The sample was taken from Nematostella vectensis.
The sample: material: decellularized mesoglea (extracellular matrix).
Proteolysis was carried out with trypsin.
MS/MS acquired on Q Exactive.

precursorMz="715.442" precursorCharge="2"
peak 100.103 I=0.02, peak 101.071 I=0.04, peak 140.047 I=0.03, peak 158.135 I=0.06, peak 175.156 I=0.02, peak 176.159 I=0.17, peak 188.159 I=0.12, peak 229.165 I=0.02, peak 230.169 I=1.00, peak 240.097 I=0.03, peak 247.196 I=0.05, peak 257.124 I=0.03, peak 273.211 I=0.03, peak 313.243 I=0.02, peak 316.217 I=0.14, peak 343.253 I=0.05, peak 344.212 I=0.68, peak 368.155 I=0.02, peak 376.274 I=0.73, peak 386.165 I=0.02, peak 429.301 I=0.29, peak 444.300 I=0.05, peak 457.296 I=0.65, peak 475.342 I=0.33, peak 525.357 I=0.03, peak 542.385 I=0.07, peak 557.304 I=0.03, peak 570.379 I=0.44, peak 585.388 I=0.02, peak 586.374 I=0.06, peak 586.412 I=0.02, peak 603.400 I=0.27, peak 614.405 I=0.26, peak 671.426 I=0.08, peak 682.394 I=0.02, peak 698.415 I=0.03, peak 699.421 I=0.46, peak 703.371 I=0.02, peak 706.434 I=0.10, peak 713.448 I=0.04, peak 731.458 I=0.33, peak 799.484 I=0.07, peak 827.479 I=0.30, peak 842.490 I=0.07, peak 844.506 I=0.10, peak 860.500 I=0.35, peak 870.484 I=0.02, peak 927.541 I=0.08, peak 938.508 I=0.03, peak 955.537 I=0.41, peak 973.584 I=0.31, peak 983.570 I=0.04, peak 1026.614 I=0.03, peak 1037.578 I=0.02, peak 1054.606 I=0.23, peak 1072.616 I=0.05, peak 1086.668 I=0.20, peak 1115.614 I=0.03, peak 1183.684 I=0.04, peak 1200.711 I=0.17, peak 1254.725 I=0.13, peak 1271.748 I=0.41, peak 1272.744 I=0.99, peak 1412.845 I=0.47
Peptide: [TMT6plex]-NLLEQQVK[TMT6plex] (confidence 0.99)
Formula: C58[13C]8H114N14[15N]2O18
Calculated monoisotopic mass: 1428.8706 Da
Bond coverage: 7 of 7
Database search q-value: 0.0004
Source protein: Uncharacterized protein (NEMVEDRAFT_v1g246748, A7SQE6)
Observed mass: 1428.869 Da
Annotation:
peak 100.103 I=0.02 unknown, peak 101.071 I=0.04 imm(Q), peak 140.047 I=0.03 unknown, peak 158.135 I=0.06 unknown, peak 175.156 I=0.02 unknown, peak 176.159 I=0.17 unknown, peak 188.159 I=0.12 unknown, peak 229.165 I=0.02 unknown, peak 230.169 I=1.00 whole tag, peak 240.097 I=0.03 unknown, peak 247.196 I=0.05 unknown, peak 257.124 I=0.03 internal QQ, peak 273.211 I=0.03 unknown, peak 313.243 I=0.02 unknown, peak 316.217 I=0.14 a1, peak 343.253 I=0.05 unknown, peak 344.212 I=0.68 b1, peak 368.155 I=0.02 internal EQQ-H2O, peak 376.274 I=0.73 y1, peak 386.165 I=0.02 internal EQQ, peak 429.301 I=0.29 a2, peak 444.300 I=0.05 unknown, peak 457.296 I=0.65 b2, peak 475.342 I=0.33 y2, peak 525.357 I=0.03 unknown, peak 542.385 I=0.07 a3, peak 557.304 I=0.03 unknown, peak 570.379 I=0.44 b3, peak 585.388 I=0.02 y3-H2O, peak 586.374 I=0.06 y3-NH3, peak 586.412 I=0.02 unknown, peak 603.400 I=0.27 y3, peak 614.405 I=0.26 unknown, peak 671.426 I=0.08 a4, peak 682.394 I=0.02 b4-NH3, peak 698.415 I=0.03 unknown, peak 699.421 I=0.46 b4, peak 703.371 I=0.02 unknown, peak 706.434 I=0.10 precursor-H2O^2, peak 713.448 I=0.04 y4-H2O, peak 731.458 I=0.33 y4, peak 799.484 I=0.07 a5, peak 827.479 I=0.30 b5, peak 842.490 I=0.07 y5-H2O, peak 844.506 I=0.10 unknown, peak 860.500 I=0.35 y5, peak 870.484 I=0.02 unknown, peak 927.541 I=0.08 a6, peak 938.508 I=0.03 b6-NH3, peak 955.537 I=0.41 b6, peak 973.584 I=0.31 y6, peak 983.570 I=0.04 unknown, peak 1026.614 I=0.03 a7, peak 1037.578 I=0.02 b7-NH3, peak 1054.606 I=0.23 b7, peak 1072.616 I=0.05 unknown, peak 1086.668 I=0.20 y7, peak 1115.614 I=0.03 unknown, peak 1183.684 I=0.04 unknown, peak 1200.711 I=0.17 unknown, peak 1254.725 I=0.13 unknown, peak 1271.748 I=0.41 unknown, peak 1272.744 I=0.99 unknown, peak 1412.845 I=0.47 unknown